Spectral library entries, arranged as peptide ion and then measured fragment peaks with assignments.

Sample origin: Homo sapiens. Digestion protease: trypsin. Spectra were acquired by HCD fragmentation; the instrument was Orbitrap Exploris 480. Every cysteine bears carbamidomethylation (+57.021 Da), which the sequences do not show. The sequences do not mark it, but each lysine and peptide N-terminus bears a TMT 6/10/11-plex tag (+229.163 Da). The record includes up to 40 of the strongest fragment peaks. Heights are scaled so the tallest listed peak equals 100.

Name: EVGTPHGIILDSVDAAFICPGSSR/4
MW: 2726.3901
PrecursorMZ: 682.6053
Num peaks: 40
110.0713 26 immonium H
116.0707 14
120.0809 100 immonium F
133.0429 13 immonium C(cam)
136.0759 18
169.1338 10
175.1194 26 y1
211.1466 10
227.8424 12
230.1707 38 cleaved tag
233.1655 16
248.1815 15
343.2554 11
376.2755 28
406.2060 12 y4
425.7338 11 b6++
454.2442 71 b7++
473.3305 10
486.2354 12 y5-NH3
496.7894 24
501.2896 11
503.2558 65 y5
510.7857 60 b8++
567.3301 65 b9++
616.3522 23 b4
618.2003 16
623.8712 26 b10++
663.2874 61 y6
715.8911 48 b12-H2O++
724.8992 37 b12++
749.2350 31
776.3685 54 y7
830.9277 10
831.9498 55 b14++
850.4636 12 b6
862.3290 22
867.4718 24 b15++
923.4409 25 y8
994.4858 13 y9
1020.5668 12 b8
Est. probability: 0.99

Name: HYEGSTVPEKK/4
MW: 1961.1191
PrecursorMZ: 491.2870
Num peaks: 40
136.0756 47 immonium Y
153.0659 6
173.1287 5
176.1593 6
228.0969 5
230.1701 32 cleaved tag
248.1800 6
265.6504 5 b2++
321.2159 5
330.1721 9 b3++
330.6726 10
339.2338 7 a1
358.6815 18 b4++
367.2267 47 b1
367.7722 10
376.2753 8 y1
393.1929 8 b5-H2O++
393.6939 9
431.7871 5 y3++
432.2920 12
434.7124 5
435.2114 5
435.7156 7
480.3183 44 y4++
480.8195 100
530.2920 7 b2
530.8542 7
653.4080 6
659.3378 7 b3
660.3362 9
716.3558 8 b4
717.3575 10
786.3521 5
801.5020 11
802.5059 26
804.5315 16
807.5234 6
886.4245 6 b6-H2O
887.4271 9
960.6270 5
Est. probability: 0.99